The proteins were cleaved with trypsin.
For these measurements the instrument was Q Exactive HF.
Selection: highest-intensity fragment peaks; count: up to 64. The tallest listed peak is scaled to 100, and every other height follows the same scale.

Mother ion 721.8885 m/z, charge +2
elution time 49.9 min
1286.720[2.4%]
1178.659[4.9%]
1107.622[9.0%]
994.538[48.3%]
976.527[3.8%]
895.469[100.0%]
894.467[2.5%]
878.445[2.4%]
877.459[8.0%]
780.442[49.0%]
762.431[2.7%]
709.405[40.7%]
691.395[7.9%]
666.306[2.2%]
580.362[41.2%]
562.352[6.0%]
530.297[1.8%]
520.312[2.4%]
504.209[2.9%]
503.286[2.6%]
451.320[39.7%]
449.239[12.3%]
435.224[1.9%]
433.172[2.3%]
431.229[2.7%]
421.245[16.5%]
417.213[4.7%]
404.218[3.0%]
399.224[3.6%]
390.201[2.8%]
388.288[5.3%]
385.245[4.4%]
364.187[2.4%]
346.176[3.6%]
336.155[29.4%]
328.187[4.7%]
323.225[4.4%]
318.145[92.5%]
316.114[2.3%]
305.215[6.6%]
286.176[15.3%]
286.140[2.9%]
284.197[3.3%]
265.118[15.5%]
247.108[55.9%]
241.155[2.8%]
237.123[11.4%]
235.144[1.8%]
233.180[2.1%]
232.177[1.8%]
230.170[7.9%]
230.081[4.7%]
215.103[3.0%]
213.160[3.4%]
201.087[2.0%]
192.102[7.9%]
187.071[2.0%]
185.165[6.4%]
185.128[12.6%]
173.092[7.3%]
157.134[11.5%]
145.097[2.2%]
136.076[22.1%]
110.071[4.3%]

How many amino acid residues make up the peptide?
Residues: 10.

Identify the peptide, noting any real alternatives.
#1 YTALVDAEEK[TMTpro], probability 99%

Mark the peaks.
{"Imm-Y": 136.08, "int(TA-CO)": 145.10, "int(AL-CO)": 157.13, "int(TA)": 173.09, "int(AL)": 185.13, "int(LV-CO)": 185.17, "int(DA)": 187.07, "int(AE)": 201.09, "int(LV)": 213.16, "int(VD)": 215.10, "a2": 237.12, "b2-H2O": 247.11, "b2": 265.12, "int(ALV)": 284.20, "int(VDA)": 286.14, "int(TAL)": 286.18, "intact tag": 305.22, "int(DAE)": 316.11, "b3-H2O": 318.15, "int(LVD)": 328.19, "b3": 336.16, "int(TALV)": 385.25, "int(ALVD)": 399.22, "a4": 421.25, "b4-H2O": 431.23, "b4": 449.24, "y1": 451.32, "b5-H2O": 530.30, "y2-H2O": 562.35, "y2": 580.36, "y3-H2O": 691.40, "y3": 709.41, "y4-H2O": 762.43, "y4": 780.44, "y5-H2O": 877.46, "y5-NH3": 878.45, "y5": 895.47, "y6-H2O": 976.53, "y6": 994.54, "y7": 1107.62, "y8": 1178.66}

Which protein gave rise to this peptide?
ATP synthase peripheral stalk subunit d, mitochondrial (Atp5pd, P31399), residues 86 to 95; it is shared, with other genes numbering 1.

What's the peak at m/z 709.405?
That's y3 at m/z 709.405, in other words the last 3 residues (EEK), charge 1+.

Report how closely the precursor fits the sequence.
With a calculated m/z of 721.8885, the error comes to 0.0 ppm.